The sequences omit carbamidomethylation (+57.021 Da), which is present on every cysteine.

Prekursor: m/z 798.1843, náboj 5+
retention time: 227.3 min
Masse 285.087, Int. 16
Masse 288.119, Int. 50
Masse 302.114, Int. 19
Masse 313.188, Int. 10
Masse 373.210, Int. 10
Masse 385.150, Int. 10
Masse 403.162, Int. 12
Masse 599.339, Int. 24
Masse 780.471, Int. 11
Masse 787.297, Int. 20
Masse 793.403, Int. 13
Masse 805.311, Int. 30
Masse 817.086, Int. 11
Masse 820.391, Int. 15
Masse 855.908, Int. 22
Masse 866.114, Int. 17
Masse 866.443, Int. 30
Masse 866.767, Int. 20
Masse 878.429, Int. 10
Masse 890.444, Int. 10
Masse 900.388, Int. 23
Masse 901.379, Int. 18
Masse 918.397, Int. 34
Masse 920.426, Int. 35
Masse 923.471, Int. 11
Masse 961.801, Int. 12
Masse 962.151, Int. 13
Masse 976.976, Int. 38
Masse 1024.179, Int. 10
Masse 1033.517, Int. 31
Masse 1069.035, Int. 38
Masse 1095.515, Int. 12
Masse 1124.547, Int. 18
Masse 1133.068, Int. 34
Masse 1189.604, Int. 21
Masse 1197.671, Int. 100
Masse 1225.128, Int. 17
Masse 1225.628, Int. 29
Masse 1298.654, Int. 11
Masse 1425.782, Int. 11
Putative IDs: {"MQGTN[+0.9840]GSQIWDTAFAIQALLEAGGHHRPEFSSCLQK": "more likely than not, 70%", "MQ[+0.9840]GTNGSQIWDTAFAIQALLEAGGHHRPEFSSCLQK": "less likely, 10%", "MQGTNGSQ[+0.9840]IWDTAFAIQALLEAGGHHRPEFSSCLQK": "less likely, 5%"}
Positional isomers that this scan does not fully resolve.
Protein match: Lanosterol synthase (LSS, P48449)
Residues: 378-413
Species: Homo sapiens
Neutral mass: 3985.885 Da
Peak identities for the first candidate:
Masse 285.087, Int. 16 <unassigned>
Masse 288.119, Int. 50 <internal DTA>
Masse 302.114, Int. 19 <internal WD>
Masse 313.188, Int. 10 <internal AIQ>
Masse 373.210, Int. 10 <unassigned>
Masse 385.150, Int. 10 <internal WDT-H2O>
Masse 403.162, Int. 12 <internal WDT>
Masse 599.339, Int. 24 <unassigned>
Masse 780.471, Int. 11 <unassigned>
Masse 787.297, Int. 20 <b8-H2O>
Masse 793.403, Int. 13 <y21³⁺>
Masse 805.311, Int. 30 <b8>
Masse 817.086, Int. 11 <y22³⁺>
Masse 820.391, Int. 15 <y14²⁺>
Masse 855.908, Int. 22 <y15²⁺>
Masse 866.114, Int. 17 <y23³⁺>
Masse 866.443, Int. 30 <y23³⁺ iso1>
Masse 866.767, Int. 20 <unassigned>
Masse 878.429, Int. 10 <unassigned>
Masse 890.444, Int. 10 <unassigned>
Masse 900.388, Int. 23 <b9-H2O>
Masse 901.379, Int. 18 <b9-NH3>
Masse 918.397, Int. 34 <b9>
Masse 920.426, Int. 35 <y16²⁺>
Masse 923.471, Int. 11 <y25³⁺>
Masse 961.801, Int. 12 <y26³⁺>
Masse 962.151, Int. 13 <unassigned>
Masse 976.976, Int. 38 <y17²⁺>
Masse 1024.179, Int. 10 <unassigned>
Masse 1033.517, Int. 31 <y18²⁺>
Masse 1069.035, Int. 38 <y19²⁺>
Masse 1095.515, Int. 12 <y9>
Masse 1124.547, Int. 18 <y20-NH3²⁺>
Masse 1133.068, Int. 34 <y20²⁺>
Masse 1189.604, Int. 21 <y21²⁺>
Masse 1197.671, Int. 100 <unassigned>
Masse 1225.128, Int. 17 <y22²⁺>
Masse 1225.628, Int. 29 <y22²⁺ iso1>
Masse 1298.654, Int. 11 <y23²⁺>
Masse 1425.782, Int. 11 <unassigned>

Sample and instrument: Taxon: Homo sapiens. Conditions of this sample: strain: OVISE; material: cultured cells; genotype: ARID1A mutant with tet-inducible wild-type ARID1A; treatment: doxycycline (ARID1A induction); dose: 1 µg/ml; time: 96 h; medium: RPMI 1640 with 10% fetal calf serum. Digested with trypsin. Dissociation method: HCD.